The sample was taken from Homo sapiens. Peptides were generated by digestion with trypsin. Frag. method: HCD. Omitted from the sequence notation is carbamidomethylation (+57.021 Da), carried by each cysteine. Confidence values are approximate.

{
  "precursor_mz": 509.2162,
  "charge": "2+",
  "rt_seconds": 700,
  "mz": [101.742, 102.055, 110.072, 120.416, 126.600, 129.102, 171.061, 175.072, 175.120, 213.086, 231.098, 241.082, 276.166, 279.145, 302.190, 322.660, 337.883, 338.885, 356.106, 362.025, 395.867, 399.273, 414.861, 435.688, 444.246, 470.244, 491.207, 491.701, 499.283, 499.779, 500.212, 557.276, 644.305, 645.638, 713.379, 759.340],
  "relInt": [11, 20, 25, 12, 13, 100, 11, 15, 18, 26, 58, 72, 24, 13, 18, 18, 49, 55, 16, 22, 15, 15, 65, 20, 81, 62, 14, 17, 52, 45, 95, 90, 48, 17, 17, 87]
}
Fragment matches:
- y1 +R, 175.120
- y2 +T, 276.166
- y4 +GH, 470.244
- y5 +S, 557.276
- y5²⁺, 279.145
- y6 +S, 644.305
- y6²⁺, 322.660
- y7 +D, 759.340
- y8-H2O²⁺, 435.688
- b2-H2O, 241.082
- b3-H2O, 356.106
- a1, 102.055
- a2, 231.098
- parent-H2O²⁺, 500.212
- int SS, 175.072
- immonium H, 110.072
Match: EEDSSGHTR
Confidence in the match: near certain, 99%
Monoisotopic mass: 1016.4159 Da | Precursor error: +1.9 ppm | Cleavages seen: 6 of 8 | Protein match: DNA mismatch repair protein Msh6 (MSH6, P52701) | Organism: Homo sapiens | Neutral mass: 1016.418 Da | Residues whose order the peaks leave open: G6-H7